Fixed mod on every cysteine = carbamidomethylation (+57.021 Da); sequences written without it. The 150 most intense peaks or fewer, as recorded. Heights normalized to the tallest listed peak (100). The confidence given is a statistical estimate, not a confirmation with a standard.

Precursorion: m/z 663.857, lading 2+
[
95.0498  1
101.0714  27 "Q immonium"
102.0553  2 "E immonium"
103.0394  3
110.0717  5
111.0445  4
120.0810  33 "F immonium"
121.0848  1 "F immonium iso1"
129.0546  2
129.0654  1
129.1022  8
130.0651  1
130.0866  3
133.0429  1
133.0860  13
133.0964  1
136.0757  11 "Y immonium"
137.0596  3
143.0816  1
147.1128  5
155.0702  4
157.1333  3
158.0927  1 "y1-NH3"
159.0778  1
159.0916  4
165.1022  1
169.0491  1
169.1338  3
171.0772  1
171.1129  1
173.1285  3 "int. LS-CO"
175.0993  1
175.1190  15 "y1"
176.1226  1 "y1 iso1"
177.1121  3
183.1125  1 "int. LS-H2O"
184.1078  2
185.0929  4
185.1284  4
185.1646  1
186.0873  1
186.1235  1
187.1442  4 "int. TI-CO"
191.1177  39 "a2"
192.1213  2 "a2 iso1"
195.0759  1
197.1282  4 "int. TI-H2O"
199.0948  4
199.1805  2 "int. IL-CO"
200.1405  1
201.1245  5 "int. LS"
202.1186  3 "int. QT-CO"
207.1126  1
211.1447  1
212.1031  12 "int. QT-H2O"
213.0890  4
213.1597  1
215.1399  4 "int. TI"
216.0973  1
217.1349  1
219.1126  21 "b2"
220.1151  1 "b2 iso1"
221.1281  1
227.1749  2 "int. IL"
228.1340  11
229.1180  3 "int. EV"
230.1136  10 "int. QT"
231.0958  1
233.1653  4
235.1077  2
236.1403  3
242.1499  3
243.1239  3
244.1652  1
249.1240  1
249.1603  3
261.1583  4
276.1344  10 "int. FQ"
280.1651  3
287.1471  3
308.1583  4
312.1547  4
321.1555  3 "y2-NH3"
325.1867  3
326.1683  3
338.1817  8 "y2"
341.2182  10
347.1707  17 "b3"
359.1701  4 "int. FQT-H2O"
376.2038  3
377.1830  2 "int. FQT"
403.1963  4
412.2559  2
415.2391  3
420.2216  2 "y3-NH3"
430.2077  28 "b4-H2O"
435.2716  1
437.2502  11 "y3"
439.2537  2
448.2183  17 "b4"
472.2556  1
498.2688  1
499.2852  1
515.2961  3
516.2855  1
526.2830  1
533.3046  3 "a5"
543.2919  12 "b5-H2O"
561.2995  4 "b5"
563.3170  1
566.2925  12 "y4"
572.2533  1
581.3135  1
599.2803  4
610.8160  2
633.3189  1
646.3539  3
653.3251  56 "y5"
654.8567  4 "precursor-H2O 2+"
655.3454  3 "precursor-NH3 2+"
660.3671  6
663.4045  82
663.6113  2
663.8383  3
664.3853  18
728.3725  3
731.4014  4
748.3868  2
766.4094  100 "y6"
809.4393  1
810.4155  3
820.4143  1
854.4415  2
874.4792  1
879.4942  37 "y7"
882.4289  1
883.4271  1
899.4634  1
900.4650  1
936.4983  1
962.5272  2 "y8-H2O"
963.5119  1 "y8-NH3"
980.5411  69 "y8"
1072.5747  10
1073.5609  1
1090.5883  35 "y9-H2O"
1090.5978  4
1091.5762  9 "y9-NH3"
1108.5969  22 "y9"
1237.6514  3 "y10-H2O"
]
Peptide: AFQTILSEVYR
Confidence: confident
Modified residues: none; Formula: C61H95N15O18; Monoisotopic mass: 1325.6980 Da; Cleavages seen: 9 of 10; Neutral mass: 1325.699 Da

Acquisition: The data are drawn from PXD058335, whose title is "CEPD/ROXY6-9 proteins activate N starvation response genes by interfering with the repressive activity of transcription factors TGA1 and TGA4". The sample derives from Arabidopsis thaliana. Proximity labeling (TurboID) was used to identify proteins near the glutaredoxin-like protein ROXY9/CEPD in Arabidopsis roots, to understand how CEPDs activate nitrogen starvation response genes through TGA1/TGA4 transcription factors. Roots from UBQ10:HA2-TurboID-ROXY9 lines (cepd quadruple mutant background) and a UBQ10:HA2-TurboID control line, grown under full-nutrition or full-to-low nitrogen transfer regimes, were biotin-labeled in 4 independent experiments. The sample: strain: Col-0; material: root; treatment: biotin 150 µM, 1 h; extract: streptavidin pull-down of biotinylated proteins. Protein digestion was performed with trypsin. Data acquired on Q Exactive HF. Fragment m/z values are singly charged equivalents where a charge could be assigned, and as recorded otherwise.